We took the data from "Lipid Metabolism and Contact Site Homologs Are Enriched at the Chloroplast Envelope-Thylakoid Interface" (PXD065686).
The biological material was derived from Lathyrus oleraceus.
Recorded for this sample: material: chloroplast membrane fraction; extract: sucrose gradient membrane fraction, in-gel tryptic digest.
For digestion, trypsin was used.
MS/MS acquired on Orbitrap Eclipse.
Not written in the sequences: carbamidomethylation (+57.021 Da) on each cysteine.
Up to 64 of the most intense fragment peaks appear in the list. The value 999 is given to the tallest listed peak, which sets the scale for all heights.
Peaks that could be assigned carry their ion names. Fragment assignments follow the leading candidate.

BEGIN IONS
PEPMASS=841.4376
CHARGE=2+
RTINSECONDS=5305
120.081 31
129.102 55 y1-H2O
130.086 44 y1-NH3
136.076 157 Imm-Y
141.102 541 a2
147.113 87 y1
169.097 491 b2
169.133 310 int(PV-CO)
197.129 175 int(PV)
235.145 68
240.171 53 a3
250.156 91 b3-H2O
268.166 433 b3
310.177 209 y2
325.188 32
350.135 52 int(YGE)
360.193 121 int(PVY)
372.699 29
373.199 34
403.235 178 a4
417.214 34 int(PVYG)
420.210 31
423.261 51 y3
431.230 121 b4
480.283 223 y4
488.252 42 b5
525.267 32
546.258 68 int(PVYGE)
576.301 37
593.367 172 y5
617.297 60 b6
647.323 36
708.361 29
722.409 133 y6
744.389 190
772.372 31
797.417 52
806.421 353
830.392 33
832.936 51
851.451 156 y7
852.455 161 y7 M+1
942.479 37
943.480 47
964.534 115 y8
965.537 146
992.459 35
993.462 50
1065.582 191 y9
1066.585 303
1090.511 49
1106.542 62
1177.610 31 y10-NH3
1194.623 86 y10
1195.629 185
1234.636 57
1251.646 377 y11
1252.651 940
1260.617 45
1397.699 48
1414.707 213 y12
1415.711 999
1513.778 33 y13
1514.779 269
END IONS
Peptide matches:
1) APVYGETLEELGLYK (confidence 99%)
Modifications: none; Error: -0.2 ppm; Bond coverage: 13 of 14; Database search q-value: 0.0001; Observed mass: 1680.861 Da; Order not shown by the fragments: A1-P2